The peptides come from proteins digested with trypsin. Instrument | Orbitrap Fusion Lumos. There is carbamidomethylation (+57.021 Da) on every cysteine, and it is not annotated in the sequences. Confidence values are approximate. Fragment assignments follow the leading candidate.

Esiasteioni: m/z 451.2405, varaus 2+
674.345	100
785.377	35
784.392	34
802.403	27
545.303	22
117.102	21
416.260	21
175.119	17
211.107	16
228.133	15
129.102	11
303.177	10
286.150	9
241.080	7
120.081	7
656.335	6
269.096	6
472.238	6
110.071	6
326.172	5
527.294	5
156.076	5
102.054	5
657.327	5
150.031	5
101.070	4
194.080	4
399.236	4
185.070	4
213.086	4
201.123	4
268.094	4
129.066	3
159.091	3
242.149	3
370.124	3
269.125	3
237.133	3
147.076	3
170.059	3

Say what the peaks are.
Imm-Q = 101.070, Imm-E = 102.054, y1 = 175.119, b2-NH3 = 211.107, b2 = 228.133, internal-LQ = 242.149, y2-NH3 = 286.150, y2 = 303.177, y3-NH3 = 399.236, y3 = 416.260, y4-H2O = 527.294, y4 = 545.303, y5-H2O = 656.335, y5 = 674.345, y6-H2O = 784.392, y6-NH3 = 785.377, y6 = 802.403

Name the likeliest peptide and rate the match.
#1 VQEELQR: confident